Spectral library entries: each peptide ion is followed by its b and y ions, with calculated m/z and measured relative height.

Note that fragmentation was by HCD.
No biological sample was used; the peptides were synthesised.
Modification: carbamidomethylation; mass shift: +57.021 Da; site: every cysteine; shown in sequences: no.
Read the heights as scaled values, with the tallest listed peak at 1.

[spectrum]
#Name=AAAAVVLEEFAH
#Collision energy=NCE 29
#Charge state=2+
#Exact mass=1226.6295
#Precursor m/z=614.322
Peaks
143.081 | 0.41 [b2+]
156.077 | 0.28 [y1+]
214.119 | 0.80 [b3+]
227.114 | 0.22 [y2+]
285.156 | 0.88 [b4+]
373.179 | 0.01 [y6++]
374.182 | 0.18 [y3+]
384.224 | 0.55 [b5+]
422.714 | 0.02 [y7++]
472.248 | 0.04 [y8++]
483.293 | 0.15 [b6+]
503.225 | 0.16 [y4+]
596.377 | 0.02 [b7+]
632.267 | 0.37 [y5+]
745.352 | 0.67 [y6+]
844.420 | 1.00 [y7+]
943.488 | 0.42 [y8+]
1014.525 | 0.17 [y9+]
1085.563 | 0.10 [y10+]

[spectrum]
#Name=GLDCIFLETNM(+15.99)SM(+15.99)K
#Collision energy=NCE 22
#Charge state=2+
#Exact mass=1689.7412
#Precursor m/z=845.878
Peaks
147.113 | 0.08 [y1+]
286.140 | 0.06 [b3+]
294.148 | 0.04 [y2+]
381.180 | 0.14 [y3+]
446.170 | 0.22 [b4+]
528.216 | 0.08 [y4+]
559.254 | 0.43 [b5+]
642.259 | 0.24 [y5+]
703.312 | 0.14 [y11++]
706.323 | 0.35 [b6+]
743.306 | 0.55 [y6+]
760.825 | 0.12 [y12++]
819.407 | 0.37 [b7+]
872.349 | 0.76 [y7+]
948.450 | 0.25 [b8+]
985.433 | 0.65 [y8+]
1049.497 | 0.08 [b9+]
1132.501 | 1.00 [y9+]
1163.540 | 0.02 [b10+]
1245.585 | 0.14 [y10+]
1310.576 | 0.06 [b11+]
1544.643 | 0.02 [b13+]

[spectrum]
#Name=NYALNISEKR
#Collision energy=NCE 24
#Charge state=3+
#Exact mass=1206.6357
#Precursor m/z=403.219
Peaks
175.119 | 0.05 [y1+]
260.148 | 0.03 [y4++]
278.114 | 0.09 [b2+]
303.214 | 0.10 [y2+]
316.690 | 0.06 [y5++]
349.151 | 0.04 [b3+]
373.711 | 0.39 [y6++]
430.253 | 1.00 [y7++]
432.257 | 0.07 [y3+]
462.235 | 0.01 [b4+]
465.772 | 0.93 [y8++]
519.289 | 0.36 [y4+]
547.304 | 0.19 [y9++]
632.373 | 0.15 [y5+]
746.416 | 0.25 [y6+]
859.500 | 0.04 [y7+]